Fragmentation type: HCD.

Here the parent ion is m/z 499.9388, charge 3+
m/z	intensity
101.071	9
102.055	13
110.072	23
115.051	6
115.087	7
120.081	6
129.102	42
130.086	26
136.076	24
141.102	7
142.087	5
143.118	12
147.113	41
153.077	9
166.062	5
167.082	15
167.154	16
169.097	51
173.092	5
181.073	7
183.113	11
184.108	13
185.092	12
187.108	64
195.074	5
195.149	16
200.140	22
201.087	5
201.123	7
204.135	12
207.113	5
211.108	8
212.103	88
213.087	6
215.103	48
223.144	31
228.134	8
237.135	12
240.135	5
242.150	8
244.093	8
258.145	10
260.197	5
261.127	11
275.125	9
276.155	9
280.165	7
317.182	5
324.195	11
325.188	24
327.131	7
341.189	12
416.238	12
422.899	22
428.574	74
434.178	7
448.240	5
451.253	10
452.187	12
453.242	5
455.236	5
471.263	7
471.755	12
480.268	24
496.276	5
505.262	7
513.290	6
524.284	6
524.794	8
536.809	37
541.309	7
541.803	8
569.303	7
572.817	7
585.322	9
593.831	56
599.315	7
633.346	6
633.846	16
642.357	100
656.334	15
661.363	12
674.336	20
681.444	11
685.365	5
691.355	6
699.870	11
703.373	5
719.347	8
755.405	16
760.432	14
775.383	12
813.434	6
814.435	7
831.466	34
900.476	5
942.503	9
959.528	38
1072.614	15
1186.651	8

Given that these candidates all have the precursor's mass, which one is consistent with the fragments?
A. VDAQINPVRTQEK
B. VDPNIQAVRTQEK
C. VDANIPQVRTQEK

The answer is B.

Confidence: 0.99
Explained peaks: Q immonium at 101.07, E immonium at 102.06, y1-H2O at 129.10, y1-NH3 at 130.09, y1 at 147.11, int PN-CO at 184.11, int DP-CO at 185.09, a2 at 187.11, int NI-CO at 200.14, int PN at 212.10, int DP at 213.09, b2 at 215.10, int NI at 228.13, int IQ at 242.15, y2-H2O at 258.15, y2 at 276.16, int PNI at 325.19, int DPN at 327.13, y7^2+ at 416.24, y11^3+ at 428.57, int PNIQ at 453.24, y8-H2O^2+ at 471.26, y8-NH3^2+ at 471.76, y8^2+ at 480.27, y4 at 505.26, int PNIQA at 524.28, y9^2+ at 536.81, y10-NH3^2+ at 585.32, y10^2+ at 593.83, y11-H2O^2+ at 633.35, y11-NH3^2+ at 633.85, y11^2+ at 642.36, y5 at 661.36, y12-NH3^2+ at 691.36, y12^2+ at 699.87, y6 at 760.43, y7-NH3 at 814.44, y7 at 831.47, y8-NH3 at 942.50, y8 at 959.53, y9 at 1072.61, y10 at 1186.65